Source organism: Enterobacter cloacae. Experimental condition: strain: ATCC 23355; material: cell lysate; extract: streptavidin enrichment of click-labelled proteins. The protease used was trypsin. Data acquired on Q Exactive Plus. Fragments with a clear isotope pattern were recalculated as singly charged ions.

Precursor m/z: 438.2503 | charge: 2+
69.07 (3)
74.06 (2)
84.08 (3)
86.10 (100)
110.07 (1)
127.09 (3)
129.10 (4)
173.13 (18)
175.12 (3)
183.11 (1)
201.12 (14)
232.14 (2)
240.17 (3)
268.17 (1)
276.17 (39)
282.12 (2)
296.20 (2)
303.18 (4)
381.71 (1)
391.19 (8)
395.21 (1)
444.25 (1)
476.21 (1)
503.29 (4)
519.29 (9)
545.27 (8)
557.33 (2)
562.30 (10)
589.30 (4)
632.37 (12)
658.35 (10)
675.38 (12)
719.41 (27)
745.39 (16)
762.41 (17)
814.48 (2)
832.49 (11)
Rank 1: ISIK[Carbamyl]DTR - 90%
Molecular formula: C36H66N12O13 | Error: -1.4 ppm | Matched intensity: 72% | Bonds covered: 6 of 6 | Observed mass: 874.486 Da | Stretches of unproven order: none
Peak assignments:
* 175.12 = y1
* 276.17 = y2
* 391.19 = y3
* 562.30 = y4
* 675.38 = y5
* 762.41 = y6
* 381.71 = y6^2+
* 201.12 = b2
* 545.27 = y4-NH3
* 658.35 = y5-NH3
* 745.39 = y6-NH3
* 183.11 = b2-H2O
* 296.20 = b3-H2O
* 173.13 = a2
* 74.06 = imm. T
* 86.10 = imm. L/I